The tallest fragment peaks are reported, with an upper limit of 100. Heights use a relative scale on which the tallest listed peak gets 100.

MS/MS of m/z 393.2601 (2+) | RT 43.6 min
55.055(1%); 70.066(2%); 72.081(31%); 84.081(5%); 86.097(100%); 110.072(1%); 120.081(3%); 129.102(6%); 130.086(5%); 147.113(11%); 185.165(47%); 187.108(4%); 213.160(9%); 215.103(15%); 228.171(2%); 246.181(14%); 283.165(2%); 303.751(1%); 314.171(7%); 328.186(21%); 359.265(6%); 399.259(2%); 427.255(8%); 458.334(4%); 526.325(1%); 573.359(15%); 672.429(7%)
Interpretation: LVDVLVK (very strong, 99%)
Modified residues: none; Error: -0.2 ppm; Observed mass: 784.506 Da
Interpreted peaks: 147.113 (y1), 246.181 (y2), 359.265 (y3), 458.334 (y4), 573.359 (y5), 672.429 (y6), 213.160 (b2), 328.186 (b3), 427.255 (b4), 129.102 (y1-H2O), 130.086 (y1-NH3), 228.171 (y2-H2O), 185.165 (a2), 399.259 (a4), 187.108 (int VD-CO), 215.103 (int VD), 314.171 (int VDV), 72.081 (immonium V), 84.081 (immonium K-NH3), 86.097 (immonium L/I)

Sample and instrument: organism=Fructobacillus tropaeoli. Sample details: strain: CRL 2034; material: cell-free extract; medium: MRSf; time: 24 h growth; extract: size-exclusion chromatography selenium peak fraction, trypsin digest. Proteolysis: trypsin. The measurements used Q Exactive HF as the mass spectrometer and HCD for fragmentation.